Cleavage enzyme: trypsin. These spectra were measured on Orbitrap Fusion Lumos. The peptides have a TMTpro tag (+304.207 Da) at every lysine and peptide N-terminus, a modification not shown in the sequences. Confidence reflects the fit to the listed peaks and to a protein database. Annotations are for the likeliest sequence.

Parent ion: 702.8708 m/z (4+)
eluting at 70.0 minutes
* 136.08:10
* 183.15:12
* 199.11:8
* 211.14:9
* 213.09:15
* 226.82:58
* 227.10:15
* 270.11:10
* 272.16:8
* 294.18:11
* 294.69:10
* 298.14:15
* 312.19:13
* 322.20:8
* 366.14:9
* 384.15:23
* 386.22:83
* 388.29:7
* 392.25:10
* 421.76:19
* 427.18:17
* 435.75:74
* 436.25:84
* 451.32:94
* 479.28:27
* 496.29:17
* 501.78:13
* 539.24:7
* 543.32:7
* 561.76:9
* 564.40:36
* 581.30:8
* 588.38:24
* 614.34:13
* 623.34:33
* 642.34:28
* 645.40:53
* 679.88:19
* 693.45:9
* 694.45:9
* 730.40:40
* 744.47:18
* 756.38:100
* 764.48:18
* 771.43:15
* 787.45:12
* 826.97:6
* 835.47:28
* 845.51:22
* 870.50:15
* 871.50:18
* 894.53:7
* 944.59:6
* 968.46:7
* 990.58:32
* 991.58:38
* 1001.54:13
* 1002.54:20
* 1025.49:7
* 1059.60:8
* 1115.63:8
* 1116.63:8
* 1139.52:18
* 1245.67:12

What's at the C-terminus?
Lysine, written K.

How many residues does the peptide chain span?
21 amino acid residues.

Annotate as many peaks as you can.
b4: 756.38
y1: 451.32
y3: 645.40
y11++: 730.40
y9++: 623.34
b3: 642.34
y13++: 835.47
b2: 479.28
y2: 588.38
NPDG internal: 384.15
y5: 845.51
y10++: 679.88
y4: 744.47
b8: 1139.52
PD internal: 213.09
PLT internal: 312.19
y15+++: 614.34
PL-CO internal: 183.15
y9: 1245.67
PLT-H2O internal: 294.18
immonium Y: 136.08
b1: 392.25
y2++: 294.69
PDG internal: 270.11
PL internal: 211.14
y7: 1059.60
b6: 968.46
b7: 1025.49
y6: 944.59

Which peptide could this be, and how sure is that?
#1 SSYNPDGNPLTIGEDVTVGHK (confidence 99%)
Looks chimeric with: HTVEVMIPEAEIK (3+, m/z 702.07): b2 543.32, y2 564.40, y3 693.45, y4 764.48, b4 771.43, b5 870.50, y6 990.58, b6 1001.54